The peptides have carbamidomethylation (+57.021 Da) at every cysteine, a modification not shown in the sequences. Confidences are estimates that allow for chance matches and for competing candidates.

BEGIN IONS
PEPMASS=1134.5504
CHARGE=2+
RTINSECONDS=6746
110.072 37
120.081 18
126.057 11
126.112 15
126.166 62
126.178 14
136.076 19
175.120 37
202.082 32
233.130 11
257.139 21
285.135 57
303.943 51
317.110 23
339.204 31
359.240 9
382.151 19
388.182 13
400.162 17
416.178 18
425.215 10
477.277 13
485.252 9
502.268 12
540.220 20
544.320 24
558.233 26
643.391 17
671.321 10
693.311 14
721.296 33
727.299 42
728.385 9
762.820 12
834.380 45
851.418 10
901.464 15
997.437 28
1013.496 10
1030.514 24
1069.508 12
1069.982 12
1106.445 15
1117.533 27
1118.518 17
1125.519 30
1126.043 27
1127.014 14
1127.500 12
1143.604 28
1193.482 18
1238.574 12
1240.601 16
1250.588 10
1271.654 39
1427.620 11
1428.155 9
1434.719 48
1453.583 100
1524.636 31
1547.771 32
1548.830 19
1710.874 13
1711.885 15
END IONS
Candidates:
- HFDSAYLYQIEEEVGQAIR (almost certain, 99%)
Error: +0.2 ppm
Explained intensity: 47%
Bond coverage: 13 of 18
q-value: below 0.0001
Observed mass: 2267.086 Da
Fragment ions: 110.07 (H immonium), 120.08 (F immonium), 136.08 (Y immonium), 175.12 (y1), 257.14 (a2), 285.14 (b2), 359.24 (y3), 382.15 (b3-H2O), 400.16 (b3), 540.22 (b5-H2O), 544.32 (y5), 558.23 (b5), 643.39 (y6), 721.30 (b6), 834.38 (b7), 901.46 (y8), 997.44 (b8), 1013.50 (y9-NH3), 1030.51 (y9), 1125.52 (b9), 1126.04 (p-NH3++), 1143.60 (y10), 1238.57 (b10), 1271.65 (y11), 1434.72 (y12), 1710.87 (y14), 1711.89 (y14 isotope)

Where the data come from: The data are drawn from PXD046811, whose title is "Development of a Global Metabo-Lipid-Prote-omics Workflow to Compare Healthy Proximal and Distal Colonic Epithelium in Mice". The biological material was derived from Mus musculus. Proteolysis was carried out with trypsin. Run on Q Exactive HF-X, fragmented with HCD.